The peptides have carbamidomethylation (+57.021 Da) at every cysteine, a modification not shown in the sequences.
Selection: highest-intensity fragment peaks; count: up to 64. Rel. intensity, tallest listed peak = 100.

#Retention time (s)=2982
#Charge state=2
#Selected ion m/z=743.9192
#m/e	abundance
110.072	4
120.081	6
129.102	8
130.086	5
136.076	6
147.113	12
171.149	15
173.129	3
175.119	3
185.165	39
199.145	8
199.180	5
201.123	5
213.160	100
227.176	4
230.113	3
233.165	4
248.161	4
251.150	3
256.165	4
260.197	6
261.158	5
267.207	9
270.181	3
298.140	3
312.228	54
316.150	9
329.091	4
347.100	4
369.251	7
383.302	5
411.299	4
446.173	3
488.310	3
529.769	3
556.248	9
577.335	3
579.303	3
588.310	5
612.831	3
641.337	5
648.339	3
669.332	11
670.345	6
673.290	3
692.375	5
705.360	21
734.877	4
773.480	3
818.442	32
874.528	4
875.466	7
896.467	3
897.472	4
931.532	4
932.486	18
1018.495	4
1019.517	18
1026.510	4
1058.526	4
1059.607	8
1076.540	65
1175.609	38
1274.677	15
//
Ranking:
* VLVVGSGGIGCEVLK [99%]
Modifications: only the fixed ones | Formula: C65H115N17O20S | Precursor error: +0.9 ppm | Intensity explained: 76% | Backbone bonds with an ion: 12 of 14 | Measured neutral mass: 1485.824 Da
Annotated peaks:
y(1)-H2O 129.102
y(1)-NH3 130.086
y(1) 147.113
VV-CO internal 171.149
a(2) 185.165
VV internal 199.145
b(2) 213.160
VVG internal 256.165
y(2) 260.197
b(3) 312.228
GCE-H2O internal 329.091
GCE internal 347.100
LVVG internal 369.251
a(4) 383.302
b(4) 411.299
GCEV internal 446.173
y(4) 488.310
y(11)-H2O²⁺ 529.769
y(12)-H2O²⁺ 579.303
y(12)²⁺ 588.310
y(5) 648.339
y(6) 705.360
y(7) 818.442
y(8) 875.466
y(9) 932.486
y(10) 1019.517
y(11)-H2O 1058.526
y(11) 1076.540
y(12) 1175.609
y(13) 1274.677

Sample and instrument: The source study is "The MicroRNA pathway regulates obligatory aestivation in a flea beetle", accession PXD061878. In terms of species, the sample is from Psylliodes chrysocephalus. The sample: material: whole body, adult females (pool of 4). The protein sample was treated with trypsin for digestion. Peptides were fragmented with HCD and the spectra were recorded on Q Exactive.